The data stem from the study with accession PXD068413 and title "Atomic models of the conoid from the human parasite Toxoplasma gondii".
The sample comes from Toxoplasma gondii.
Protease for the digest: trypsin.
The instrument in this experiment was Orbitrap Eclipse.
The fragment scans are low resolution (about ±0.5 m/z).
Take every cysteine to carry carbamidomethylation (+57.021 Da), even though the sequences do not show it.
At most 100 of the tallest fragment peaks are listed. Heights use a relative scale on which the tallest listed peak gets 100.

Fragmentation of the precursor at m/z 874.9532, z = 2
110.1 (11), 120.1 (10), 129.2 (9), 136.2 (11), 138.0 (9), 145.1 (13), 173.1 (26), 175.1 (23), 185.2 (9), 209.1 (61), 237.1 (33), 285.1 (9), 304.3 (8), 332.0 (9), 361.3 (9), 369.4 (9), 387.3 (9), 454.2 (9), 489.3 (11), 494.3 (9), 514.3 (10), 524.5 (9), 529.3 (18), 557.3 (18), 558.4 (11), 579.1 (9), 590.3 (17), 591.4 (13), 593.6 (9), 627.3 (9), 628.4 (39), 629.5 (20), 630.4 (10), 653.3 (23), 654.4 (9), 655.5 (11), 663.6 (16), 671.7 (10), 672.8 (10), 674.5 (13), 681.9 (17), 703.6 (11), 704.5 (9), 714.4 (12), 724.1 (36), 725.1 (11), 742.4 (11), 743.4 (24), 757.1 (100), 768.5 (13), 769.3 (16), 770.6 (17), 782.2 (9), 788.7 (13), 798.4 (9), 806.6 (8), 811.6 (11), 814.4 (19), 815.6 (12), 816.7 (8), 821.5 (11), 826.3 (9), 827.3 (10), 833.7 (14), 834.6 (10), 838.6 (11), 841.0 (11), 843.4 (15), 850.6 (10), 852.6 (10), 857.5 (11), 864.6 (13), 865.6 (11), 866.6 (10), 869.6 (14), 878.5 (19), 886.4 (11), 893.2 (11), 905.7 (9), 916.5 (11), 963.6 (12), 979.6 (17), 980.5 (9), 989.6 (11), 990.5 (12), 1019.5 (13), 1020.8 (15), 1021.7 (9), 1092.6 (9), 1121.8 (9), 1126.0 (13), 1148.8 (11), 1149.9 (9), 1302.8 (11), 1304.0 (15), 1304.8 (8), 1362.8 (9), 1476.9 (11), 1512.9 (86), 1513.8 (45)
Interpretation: HVPGPIEYIDVPQER [confident]
Precursor error: +1.4 ppm | Matched intensity: 32% | Cleavages seen: 8 of 14 | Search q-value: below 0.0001 | Organism: Toxoplasma gondii
Identified fragments:
m/z 175.1: y1 +R
m/z 304.3: y2 +E
m/z 529.3: y4 +PQ
m/z 628.4: y5 +V
m/z 743.4: y6 +D
m/z 1019.5: y8 +YI
m/z 1512.9: y13
m/z 757.1: y13++
m/z 806.6: y14++ +V
m/z 237.1: b2 +HV
m/z 209.1: a2
m/z 136.2: imm Y
m/z 629.5: y5 isotope
m/z 1513.8: y13 isotope